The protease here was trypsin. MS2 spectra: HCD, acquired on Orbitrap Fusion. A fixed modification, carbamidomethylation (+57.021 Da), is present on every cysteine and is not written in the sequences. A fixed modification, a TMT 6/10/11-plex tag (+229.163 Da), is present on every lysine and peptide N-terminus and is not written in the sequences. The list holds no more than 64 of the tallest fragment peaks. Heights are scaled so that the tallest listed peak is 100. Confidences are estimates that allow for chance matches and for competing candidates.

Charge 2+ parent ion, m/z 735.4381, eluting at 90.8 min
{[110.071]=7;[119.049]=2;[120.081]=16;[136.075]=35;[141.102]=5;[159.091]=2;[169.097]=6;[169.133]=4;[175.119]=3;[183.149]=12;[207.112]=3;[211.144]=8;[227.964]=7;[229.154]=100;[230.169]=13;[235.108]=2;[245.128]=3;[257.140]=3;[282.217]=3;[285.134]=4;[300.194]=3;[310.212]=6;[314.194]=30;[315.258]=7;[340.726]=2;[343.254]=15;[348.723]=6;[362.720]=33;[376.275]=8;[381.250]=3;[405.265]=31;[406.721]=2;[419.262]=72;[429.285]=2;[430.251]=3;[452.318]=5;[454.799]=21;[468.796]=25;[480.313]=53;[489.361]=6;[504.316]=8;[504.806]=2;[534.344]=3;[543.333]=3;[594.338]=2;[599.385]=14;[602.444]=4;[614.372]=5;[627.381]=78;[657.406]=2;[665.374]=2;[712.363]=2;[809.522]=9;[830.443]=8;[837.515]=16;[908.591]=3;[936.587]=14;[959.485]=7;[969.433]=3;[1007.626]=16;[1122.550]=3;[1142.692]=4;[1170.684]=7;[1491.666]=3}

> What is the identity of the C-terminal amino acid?
That is leucine or isoleucine (L/I).

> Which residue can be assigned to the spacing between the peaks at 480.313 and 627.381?
Peak-to-peak difference 147.068; matches phenylalanine (F), residue mass 147.068.

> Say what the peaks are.
110.071	H immonium
120.081	F immonium
136.075	Y immonium
141.102	AP-CO internal
169.097	AP internal
207.112	AY-CO internal
211.144	y2-H2O+
229.154	y2+
230.169	intact tag
235.108	AY internal
245.128	FP internal
257.140	HF-CO internal
285.134	HF internal
300.194	y3+
310.212	PLV internal
315.258	a1+
343.254	b1+
381.250	PLVA internal
419.262	b5++
452.318	a2+
468.796	b6++
480.313	b2+
504.316	b7++
599.385	a3+
627.381	b3+
809.522	a5+
837.515	b5+
908.591	a6+
936.587	b6+
1007.626	b7+
1142.692	a8+
1170.684	b8+

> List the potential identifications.
IHFPLVAYAPL
Probability: 99%
Lower-ranked matches: none

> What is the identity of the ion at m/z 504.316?
m/z 504.316 is labelled b7++, which refers to the first 7 residues (IHFPLVA), charge 2+.